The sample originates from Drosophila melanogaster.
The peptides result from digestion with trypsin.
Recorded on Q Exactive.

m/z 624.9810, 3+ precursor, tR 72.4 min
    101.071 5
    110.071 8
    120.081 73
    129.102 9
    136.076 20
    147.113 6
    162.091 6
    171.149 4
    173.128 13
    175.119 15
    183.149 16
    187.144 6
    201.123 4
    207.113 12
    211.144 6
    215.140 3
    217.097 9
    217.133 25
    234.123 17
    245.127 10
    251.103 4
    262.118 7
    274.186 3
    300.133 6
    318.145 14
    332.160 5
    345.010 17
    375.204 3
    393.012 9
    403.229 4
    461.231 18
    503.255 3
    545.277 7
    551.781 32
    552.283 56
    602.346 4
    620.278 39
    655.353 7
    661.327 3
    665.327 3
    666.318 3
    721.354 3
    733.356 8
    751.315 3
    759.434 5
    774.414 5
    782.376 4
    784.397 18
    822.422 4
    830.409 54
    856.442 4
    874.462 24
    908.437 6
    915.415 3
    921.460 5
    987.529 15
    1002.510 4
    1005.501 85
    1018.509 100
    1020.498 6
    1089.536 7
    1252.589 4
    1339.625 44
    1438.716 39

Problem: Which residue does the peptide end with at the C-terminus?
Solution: The residue is arginine (R).

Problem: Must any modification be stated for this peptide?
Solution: The answer is no.

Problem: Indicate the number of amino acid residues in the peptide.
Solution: 16 residues long.

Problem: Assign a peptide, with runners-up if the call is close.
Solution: FSTVVSYAPHEYGFLR (0.99)

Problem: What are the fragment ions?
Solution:
mz,ion
110.071,immonium H
120.081,immonium F
136.076,immonium Y
173.128,int. TV-28
175.119,y(1)
201.123,int. TV
207.113,a(2)
217.097,b(2)-18
251.103,int. SY
318.145,b(3)-18
332.160,int. YAP
461.231,y(7)^2
545.277,b(10)^2
655.353,y(5)
661.327,y(11)-18^2
784.397,b(7)
921.460,y(7)
1018.509,y(8)
1089.536,b(10)
1252.589,y(10)
1339.625,y(11)
1438.716,y(12)

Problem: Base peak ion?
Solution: m/z 1018.509 represents y(8), namely the last 8 residues (PHEYGFLR), charge 1+.

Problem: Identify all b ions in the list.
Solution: b7 and b10.

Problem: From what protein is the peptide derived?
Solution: Laminin subunit alpha (LanA, Q00174), residues 3052 to 3067 (other genes whose proteins hold it: 1).